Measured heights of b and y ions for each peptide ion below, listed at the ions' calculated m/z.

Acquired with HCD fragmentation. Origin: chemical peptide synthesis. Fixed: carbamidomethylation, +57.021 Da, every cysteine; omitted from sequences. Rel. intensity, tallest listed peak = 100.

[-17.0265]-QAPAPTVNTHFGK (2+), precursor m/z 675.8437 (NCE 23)
147.1128/2 y1
204.1343/8 y2
280.1292/31 b3
351.1663/14 b4
351.2027/6 y3
488.2616/4 y4
500.7642/100 y9^2
536.2827/2 y10^2
549.2667/5 b6
584.8091/56 y11^2
589.3093/4 y5
703.3522/17 y6
802.4206/11 y7
863.4258/2 b9
903.4683/6 y8
1000.5211/49 y9
1071.5582/7 y10
1147.5531/7 b11
1204.5746/2 b12

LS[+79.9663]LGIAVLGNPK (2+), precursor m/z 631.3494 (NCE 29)
147.1128/2 y1
244.1656/16 y2
281.0897/8 b2
358.2085/4 y3
415.2299/24 y4
451.1952/3 b4
528.3140/35 y5
627.3824/35 y6
698.4196/100 y7
811.5036/13 y8
868.5251/47 y9
981.6091/9 y10
1148.6075/2 y11

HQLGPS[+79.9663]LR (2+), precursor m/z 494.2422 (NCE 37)
175.1190/83 y1
266.1248/100 b2
288.2030/32 y2
379.2088/10 b3
436.2303/9 b4

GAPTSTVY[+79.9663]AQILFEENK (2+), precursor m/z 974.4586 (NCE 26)
147.1128/3 y1
226.1186/3 b3
261.1557/17 y2
327.1663/10 b4
390.1983/9 y3
414.1983/10 b5
515.2460/4 b6
519.2409/22 y4
614.3144/4 b7
666.3093/27 y5
779.3934/31 y6
857.3441/3 b8
910.4293/100 y15^2
928.3812/5 b9
1020.5360/8 y8
1056.4398/4 b10
1091.5731/17 y9
1169.5238/8 b11
1334.6028/41 y10
1433.6713/19 y11
1534.7189/13 y12
1621.7510/8 y13

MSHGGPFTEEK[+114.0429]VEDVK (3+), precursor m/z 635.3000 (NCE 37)
147.1128/66 y1
219.0798/3 b2
246.1812/100 y2
356.1387/17 b3
361.2082/23 y3
408.1789/4 b8^2
413.1602/10 b4
470.1816/43 b5
490.2508/36 y4
567.2344/7 b6
589.3192/47 y5
658.2904/3 b11^2
714.3028/32 b7
815.3505/12 b8
831.4570/23 y6
944.3931/13 b9
960.4996/19 y7
1073.4357/13 b10
1089.5422/11 y8
1190.5900/7 y9

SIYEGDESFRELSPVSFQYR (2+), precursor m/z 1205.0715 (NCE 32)
175.1190/18 y1
201.1234/7 b2
338.1823/6 y2
364.1867/4 b3
466.2408/5 y3
493.2293/2 b4
550.2507/1 b5
613.3093/5 y4
665.2777/2 b6
691.3647/3 y11^2
700.3413/9 y5
764.8990/6 y12^2
794.3203/2 b7
799.4097/3 y6
808.4150/25 y13^2
872.9363/100 y14^2
896.4625/23 y7
930.4498/4 y15^2
958.9605/42 y16^2
983.4945/17 y8
1023.4818/3 y17^2
1096.5786/12 y9
1105.0134/4 y18^2
1184.5219/13 b10
1225.6212/10 y10
1313.5645/8 b11
1426.6486/7 b12
1513.6805/9 b13
1709.8018/5 b15

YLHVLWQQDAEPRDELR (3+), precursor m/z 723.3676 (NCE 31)
175.1190/6 y1
277.1547/1 b2
288.2030/18 y2
393.2169/14 y6^2
414.2136/42 b3
417.2456/6 y3
493.2567/23 y8^2
513.2820/14 b4
532.2725/2 y4
550.7702/2 y9^2
614.7994/6 y10^2
626.3661/6 b5
678.8287/11 y11^2
771.8684/48 y12^2
785.4265/6 y6
812.4454/1 b6
828.4105/100 y13^2
877.9446/56 y14^2
946.4741/24 y15^2
985.5061/3 y8

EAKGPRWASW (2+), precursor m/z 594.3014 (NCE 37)
201.0870/2 b2
205.0972/35 y1
292.1292/21 y2
386.2034/3 b4
483.2562/3 b5
492.2565/2 b9^2
494.2616/9 y8^2
529.7802/2 y9^2
549.2456/1 y4
639.3573/4 b6
705.3467/4 y5
802.3995/27 y6
825.4366/2 b7
859.4210/100 y7
896.4737/6 b8
983.5057/7 b9
987.5159/18 y8
1058.5530/2 y9

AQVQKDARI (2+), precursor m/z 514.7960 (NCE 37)
200.1030/100 b2
288.2030/3 y2
299.1714/13 b3
301.6847/2 y5^2
359.2401/77 y3
365.7140/2 y6^2
415.2481/7 y7^2
474.2671/24 y4
479.2774/3 y8^2
602.3621/37 y5
670.3519/6 b6
730.4206/59 y6
741.3890/3 b7
829.4890/67 y7
957.5476/1 y8

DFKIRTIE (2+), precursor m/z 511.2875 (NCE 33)
148.0604/15 y1
261.1445/3 y2
263.1026/5 b2
330.6950/3 b5^2
380.2398/35 y6^2
381.2189/6 b6^2
391.1976/2 b3
437.7609/2 b7^2
453.7740/36 y7^2
504.2816/3 b4
518.2933/27 y4
631.3774/100 y5
660.3828/3 b5
759.4723/73 y6
761.4304/6 b6
874.5145/3 b7

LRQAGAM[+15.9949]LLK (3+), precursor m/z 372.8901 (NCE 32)
147.1128/83 y1
199.6292/22 b3^2
235.1477/3 b4^2
260.1969/68 y2
260.6618/2 y4^2
263.6584/3 b5^2
270.1924/68 b2
296.1804/4 y5^2
299.1770/4 b6^2
324.6911/1 y6^2
372.6947/4 b7^2
373.2809/45 y3
398.2510/100 b3
469.2881/13 b4
502.2895/10 y9^2
520.3163/36 y4
526.3096/80 b5
591.3535/17 y5
597.3467/76 b6
648.3749/26 y6
719.4120/2 y7
744.3821/18 b7
857.4662/4 b8